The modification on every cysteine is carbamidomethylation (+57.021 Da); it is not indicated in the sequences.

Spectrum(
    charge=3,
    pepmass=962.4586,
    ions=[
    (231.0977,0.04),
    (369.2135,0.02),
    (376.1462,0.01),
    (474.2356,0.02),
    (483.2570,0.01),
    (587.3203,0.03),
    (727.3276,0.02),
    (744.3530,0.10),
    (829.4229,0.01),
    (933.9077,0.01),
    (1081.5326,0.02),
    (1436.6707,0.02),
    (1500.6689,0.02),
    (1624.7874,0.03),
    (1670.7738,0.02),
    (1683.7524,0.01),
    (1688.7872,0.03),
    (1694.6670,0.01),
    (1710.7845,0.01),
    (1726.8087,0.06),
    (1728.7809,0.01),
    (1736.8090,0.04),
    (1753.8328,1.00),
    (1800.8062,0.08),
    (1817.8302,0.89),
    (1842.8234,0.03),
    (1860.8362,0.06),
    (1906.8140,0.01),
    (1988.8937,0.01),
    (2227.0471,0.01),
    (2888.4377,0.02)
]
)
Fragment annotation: nothing assigned
Sequence: unidentified

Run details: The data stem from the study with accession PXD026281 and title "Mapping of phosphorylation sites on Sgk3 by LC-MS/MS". Source species: Homo sapiens. The sample: strain: HEK 293T cells (expression host); material: purified recombinant Sgk3 protein; extract: GluC digest. The protein sample was treated with Glu-C for digestion. Mass spectrometer used: Q Exactive. Note that fragments of known charge are reported as if singly charged.